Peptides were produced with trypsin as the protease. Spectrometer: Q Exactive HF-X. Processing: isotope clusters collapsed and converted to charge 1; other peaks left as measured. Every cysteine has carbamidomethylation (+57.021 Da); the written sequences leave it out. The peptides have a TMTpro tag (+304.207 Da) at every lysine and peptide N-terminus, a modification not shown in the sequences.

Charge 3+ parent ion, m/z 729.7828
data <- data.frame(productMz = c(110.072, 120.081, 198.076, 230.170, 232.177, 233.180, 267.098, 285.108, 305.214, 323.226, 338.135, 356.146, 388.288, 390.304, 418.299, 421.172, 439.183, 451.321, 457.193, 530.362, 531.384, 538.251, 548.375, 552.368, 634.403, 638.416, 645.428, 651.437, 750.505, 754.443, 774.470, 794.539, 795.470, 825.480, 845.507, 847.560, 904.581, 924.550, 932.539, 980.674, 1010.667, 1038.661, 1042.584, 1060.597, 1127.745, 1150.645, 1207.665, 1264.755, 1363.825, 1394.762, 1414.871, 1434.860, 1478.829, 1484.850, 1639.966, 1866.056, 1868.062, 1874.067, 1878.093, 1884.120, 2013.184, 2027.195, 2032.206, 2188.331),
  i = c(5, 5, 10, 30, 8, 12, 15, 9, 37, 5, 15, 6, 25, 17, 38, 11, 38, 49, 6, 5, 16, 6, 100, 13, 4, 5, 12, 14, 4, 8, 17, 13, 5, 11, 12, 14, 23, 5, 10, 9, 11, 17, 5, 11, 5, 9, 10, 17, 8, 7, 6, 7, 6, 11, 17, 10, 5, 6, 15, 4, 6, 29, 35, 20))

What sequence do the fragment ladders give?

The precursor at m/z 729.7828, charge 3+, has a neutral mass of 2186.327 Da.

The y series is read from the C-terminus and starts from water plus a proton (19.018):
y1 451.321: +432.303 = K(+304.21)
y2 548.375: +97.054 = P
y3 980.674: +432.299 = K(+304.21)
y4 1127.745: +147.071 = F
Going from the last y ion to the whole peptide (MH+): 1059.59 = a gap of unknown composition

The b ladder begins at 1.007 (a proton) and is read from the N-terminus:
b1 418.299: +417.292 = L/I with the terminal +304.21
b2 531.384: +113.085 = L/I
b3 645.428: +114.044 = N
b4 774.470: +129.042 = E
b5 845.507: +71.037 = A
b6 932.539: +87.032 = S
b7 1060.597: +128.058 = Q
b8 1207.665: +147.068 = F
b9 1639.966: +432.301 = K(+304.21)
Beyond the last b ion, up to the whole peptide (MH+, less water): 529.36 = perhaps K(+304.21) + P (order unknown)

It matches IINEASQFKPK, which is 2186.324 Da by calculation. Note that the steps do not separate L from I.

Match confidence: high
Fragment assignments:
immonium F 120.081
whole tag 305.214
a1 390.304
b1 418.299
y1 451.321
y2-H2O 530.362
b2 531.384
y2 548.375
b3 645.428
b4 774.470
internal SQFK 795.470
b5 845.507
b6 932.539
y3 980.674
b7-H2O 1042.584
b7 1060.597
y4 1127.745
b8 1207.665
b9 1639.966